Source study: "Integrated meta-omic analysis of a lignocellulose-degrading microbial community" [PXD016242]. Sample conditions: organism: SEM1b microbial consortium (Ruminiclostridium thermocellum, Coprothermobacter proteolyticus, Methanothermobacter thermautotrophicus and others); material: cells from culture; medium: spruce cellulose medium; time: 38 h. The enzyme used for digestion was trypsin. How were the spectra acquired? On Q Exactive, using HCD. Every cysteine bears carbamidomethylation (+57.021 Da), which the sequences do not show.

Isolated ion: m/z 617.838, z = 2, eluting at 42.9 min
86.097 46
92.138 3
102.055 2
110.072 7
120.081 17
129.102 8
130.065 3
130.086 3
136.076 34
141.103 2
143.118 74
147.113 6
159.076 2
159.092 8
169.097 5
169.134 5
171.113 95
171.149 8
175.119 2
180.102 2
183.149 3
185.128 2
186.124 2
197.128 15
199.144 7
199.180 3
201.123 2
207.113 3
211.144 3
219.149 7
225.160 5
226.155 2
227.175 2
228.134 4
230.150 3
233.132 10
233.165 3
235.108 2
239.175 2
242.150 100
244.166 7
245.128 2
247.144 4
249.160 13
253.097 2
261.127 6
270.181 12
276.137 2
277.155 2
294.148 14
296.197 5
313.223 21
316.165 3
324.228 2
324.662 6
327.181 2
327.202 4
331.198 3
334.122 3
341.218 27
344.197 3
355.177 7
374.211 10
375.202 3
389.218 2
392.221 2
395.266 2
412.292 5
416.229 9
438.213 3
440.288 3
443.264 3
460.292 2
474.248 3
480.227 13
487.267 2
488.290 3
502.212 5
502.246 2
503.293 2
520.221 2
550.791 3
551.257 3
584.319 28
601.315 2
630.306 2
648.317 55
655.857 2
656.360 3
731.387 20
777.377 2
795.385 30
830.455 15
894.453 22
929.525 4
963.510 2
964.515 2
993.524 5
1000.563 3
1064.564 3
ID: GLAVVFPAWM[+15.9949]K [secure, 98%]
Modified residues: oxidation on M10; Molecular formula: C60H91N13O13S; Calculated monoisotopic mass: 1233.6580 Da; Intensity explained: 77%; Bond coverage: 8 of 10; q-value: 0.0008; Neutral mass: 1233.661 Da; Cleavage: one end was not made by the enzyme; Stretches of unproven order: G1-L2, P7-A8
Labelled peaks: 86.097 (imm(L/I)), 120.081 (imm(F)), 129.102 (y1-18), 130.086 (y1-17), 141.103 (int(PA-28)), 143.118 (a2), 147.113 (y1), 159.092 (imm(W)), 169.097 (int(PA)), 171.113 (b2), 171.149 (int(VV-28)), 185.128 (int(LA)), 199.144 (int(VV)), 219.149 (int(VF-28)), 230.150 (y2-64), 242.150 (b3), 245.128 (int(FP)), 247.144 (int(VF)), 270.181 (int(AVV)), 276.137 (y2-18), 294.148 (y2), 313.223 (a4), 316.165 (int(FPA)), 324.662 (y5^2), 334.122 (int(WM[+15.9949])), 341.218 (b4), 344.197 (int(VFP)), 355.177 (int(PAW)), 412.292 (a5), 416.229 (y3-64), 440.288 (b5), 443.264 (int(VVFP)), 480.227 (y3), 487.267 (y4-64), 502.212 (int(PAWM[+15.9949])), 502.246 (int(FPAW)), 584.319 (y5-64), 648.317 (y5), 731.387 (y6-64), 795.385 (y6), 830.455 (y7-64), 894.453 (y7), 929.525 (y8-64), 993.524 (y8), 1000.563 (y9-64), 1064.564 (y9)